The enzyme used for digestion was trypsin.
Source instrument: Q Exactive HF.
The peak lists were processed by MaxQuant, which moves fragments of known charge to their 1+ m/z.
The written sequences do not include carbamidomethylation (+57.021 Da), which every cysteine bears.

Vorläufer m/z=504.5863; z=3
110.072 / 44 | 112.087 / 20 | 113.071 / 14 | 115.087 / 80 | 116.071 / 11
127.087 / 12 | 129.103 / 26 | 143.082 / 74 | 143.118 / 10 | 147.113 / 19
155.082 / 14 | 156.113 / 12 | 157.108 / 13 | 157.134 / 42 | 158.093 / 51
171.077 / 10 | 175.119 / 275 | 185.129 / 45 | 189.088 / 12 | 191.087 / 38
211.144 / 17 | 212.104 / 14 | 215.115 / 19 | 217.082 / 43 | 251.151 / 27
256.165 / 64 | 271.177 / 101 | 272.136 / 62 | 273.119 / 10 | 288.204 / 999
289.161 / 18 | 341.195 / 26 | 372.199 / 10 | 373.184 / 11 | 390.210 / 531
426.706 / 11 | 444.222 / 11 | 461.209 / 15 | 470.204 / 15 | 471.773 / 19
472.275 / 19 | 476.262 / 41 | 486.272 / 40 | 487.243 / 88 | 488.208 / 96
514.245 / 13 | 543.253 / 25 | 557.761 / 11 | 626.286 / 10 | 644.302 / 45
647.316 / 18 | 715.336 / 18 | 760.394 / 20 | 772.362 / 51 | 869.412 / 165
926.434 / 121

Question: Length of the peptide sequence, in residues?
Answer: Length: 17 residues.

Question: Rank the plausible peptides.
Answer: AALAASTGPGATSDGHK
Confidence in the match: 0.99
Other contenders: none found

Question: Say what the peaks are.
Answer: 869.412: y9, 926.434: y10, 115.087: a2, 143.082: b2, 256.165: b3, 772.362: y8, 644.302: y6, 110.072: imm H, 129.103: y1-H2O, 341.195: y3, 543.253: y5, 147.113: y1, 715.336: y7, 212.104: internal GPG, 514.245: y11(2+), 557.761: y12(2+), 626.286: y6-H2O

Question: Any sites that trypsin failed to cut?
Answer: Missed sites: 0.

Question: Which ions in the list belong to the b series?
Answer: b2 and b3.

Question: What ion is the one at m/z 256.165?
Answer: Ion: b3. m/z: 256.165. Corresponds to the first 3 residues (AAL), charge 1+.